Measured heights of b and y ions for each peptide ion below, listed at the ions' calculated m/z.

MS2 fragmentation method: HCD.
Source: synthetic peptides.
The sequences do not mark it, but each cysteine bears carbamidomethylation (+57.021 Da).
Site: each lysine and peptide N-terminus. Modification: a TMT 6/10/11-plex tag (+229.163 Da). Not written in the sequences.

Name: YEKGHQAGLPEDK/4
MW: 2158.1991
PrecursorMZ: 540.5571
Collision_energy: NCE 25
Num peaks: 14
358.543 6 b5^3
359.203 90 y4^2
376.276 20 y1
401.229 47 b6^3
415.745 2 y5^2
424.908 33 b7^3
440.271 2 b3^2
443.915 100 b8^3
444.255 68 y6^2
468.781 9 b4^2
481.610 6 b9^3
491.303 35 y2
522.276 2 b2
537.311 59 b5^2

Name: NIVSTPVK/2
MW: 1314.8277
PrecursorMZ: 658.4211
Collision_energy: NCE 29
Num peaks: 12
344.213 44 b1
376.276 46 y1
457.297 74 b2
556.366 70 b3
572.397 100 y3
643.398 30 b4
673.445 28 y4
744.445 50 b5
760.477 81 y5
859.545 59 y6
940.567 18 b7
972.629 30 y7

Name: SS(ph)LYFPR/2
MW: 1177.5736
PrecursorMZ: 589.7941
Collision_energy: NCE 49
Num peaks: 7
175.119 100 y1
272.172 92 y2
317.202 48 b1
419.240 25 y3
484.201 8 b2
582.303 17 y4
695.388 12 y5

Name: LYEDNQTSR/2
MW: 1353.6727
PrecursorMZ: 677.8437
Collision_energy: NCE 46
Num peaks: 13
175.119 100 y1
262.151 15 y2
343.254 49 b1
363.199 9 y3
491.257 5 y4
506.318 38 b2
605.300 48 y5
635.360 21 b3
720.327 10 y6
750.387 43 b4
849.370 4 y7
864.430 11 b5
1012.433 7 y8

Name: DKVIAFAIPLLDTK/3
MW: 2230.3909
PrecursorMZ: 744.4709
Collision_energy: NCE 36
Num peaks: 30
345.197 12 b1
351.731 2 b2^2
376.276 10 y1
401.265 3 b3^2
457.807 9 b4^2
458.289 11 y6^2
477.323 26 y2
493.326 16 b5^2
566.860 40 b6^2
592.350 19 y3
602.379 100 b7^2
658.921 34 b8^2
702.455 2 b2
705.434 21 y4
707.447 2 b9^2
715.945 1 y11^2
763.989 2 b10^2
801.523 2 b3
818.518 10 y5
878.045 1 b12^2
914.608 4 b4
915.571 66 y6
944.108 4 y13^2
985.645 3 b5
1028.655 4 y7
1099.692 2 y8
1132.713 6 b6
1203.750 17 b7
1246.761 10 y9
1316.834 11 b8

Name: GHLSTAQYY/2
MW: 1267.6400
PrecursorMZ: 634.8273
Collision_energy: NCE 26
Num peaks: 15
182.081 9 y1
312.687 3 b4^2
345.145 23 y2
363.211 8 b5^2
398.729 15 b6^2
424.251 7 b2
462.759 100 b7^2
473.203 2 y3
537.335 12 b3
544.290 24 b8^2
624.367 12 b4
725.414 11 b5
796.451 31 b6
924.510 46 b7
1087.573 2 b8

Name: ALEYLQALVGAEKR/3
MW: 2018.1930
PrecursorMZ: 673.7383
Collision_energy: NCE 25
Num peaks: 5
266.692 100 y2^2
738.940 67 y11^2
789.478 33 y5
860.004 33 y13^2
923.048 33 b13^2

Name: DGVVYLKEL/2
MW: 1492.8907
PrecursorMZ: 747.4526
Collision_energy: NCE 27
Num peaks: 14
345.197 40 b1
402.219 8 b2
501.287 42 b3
600.355 38 b4
617.384 51 b7^2
618.402 18 y3
681.905 100 b8^2
731.486 21 y4
763.419 14 b5
876.503 9 b6
894.550 26 y5
993.618 21 y6
1092.687 3 y7
1149.708 19 y8

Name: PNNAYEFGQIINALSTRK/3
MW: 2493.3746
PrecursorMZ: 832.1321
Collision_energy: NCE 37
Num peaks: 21
376.276 86 y1
441.266 14 b2
509.814 14 y7^2
555.309 29 b3
566.356 29 y8^2
622.898 29 y9^2
626.346 57 b4
715.438 14 y11^2
720.457 14 y4
788.972 43 y12^2
833.541 29 y5
853.494 29 y13^2
904.578 14 y6
918.452 100 b6
935.025 29 y14^2
1018.621 57 y7
1122.542 29 b8
1131.705 29 y8
1244.789 14 y9
1250.600 43 b9
1429.869 14 y11

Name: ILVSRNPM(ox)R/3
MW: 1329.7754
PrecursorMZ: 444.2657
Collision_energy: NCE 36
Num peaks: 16
175.119 88 y1
210.107 4 y3^2
322.154 2 y2
343.254 54 b1
399.774 58 b5^2
419.207 12 y3
456.338 100 b2
456.795 87 b6^2
494.771 3 y8^2
505.321 20 b7^2
533.250 6 y4
555.407 32 b3
578.839 7 b8^2
642.439 20 b4
798.540 4 b5
912.583 2 b6

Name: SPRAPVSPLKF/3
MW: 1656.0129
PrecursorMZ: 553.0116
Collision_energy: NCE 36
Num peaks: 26
166.086 15 y1
285.682 47 b3^2
317.202 20 b1
321.200 10 b4^2
367.244 14 y4^2
369.727 4 b5^2
410.760 5 y5^2
414.255 4 b2
419.261 12 b6^2
462.777 20 b7^2
511.303 7 b8^2
523.344 51 y2
544.339 10 y8^2
567.845 17 b9^2
570.356 5 b3
636.428 29 y3
641.393 5 b4
670.916 28 y10^2
733.481 100 y4
820.513 84 y5
837.514 11 b6
919.581 10 y6
924.546 18 b7
1016.634 29 y7
1087.671 9 y8
1134.683 15 b9

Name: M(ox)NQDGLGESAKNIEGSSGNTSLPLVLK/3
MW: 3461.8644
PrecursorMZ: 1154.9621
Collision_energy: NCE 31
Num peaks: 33
376.276 52 y1
377.206 7 b1
489.360 37 y2
491.249 3 b2
588.428 22 y3
619.307 4 b3
734.334 39 b4
798.565 100 y5
803.419 7 b11^2
860.440 10 b12^2
904.440 7 b6
911.649 9 y6
916.982 9 b13^2
961.461 3 b7
981.504 19 b14^2
998.681 12 y7
1010.015 3 b15^2
1053.531 4 b16^2
1090.504 11 b8
1097.047 4 b17^2
1099.729 10 y8
1108.157 4 y17^2
1125.557 5 b18^2
1177.536 5 b9
1182.579 6 b19^2
1187.191 7 y19^2
1213.772 5 y9
1270.793 8 y10
1333.161 11 b22^2
1365.276 15 y23^2
1501.879 16 y13
1544.305 8 b26^2
1630.921 7 y14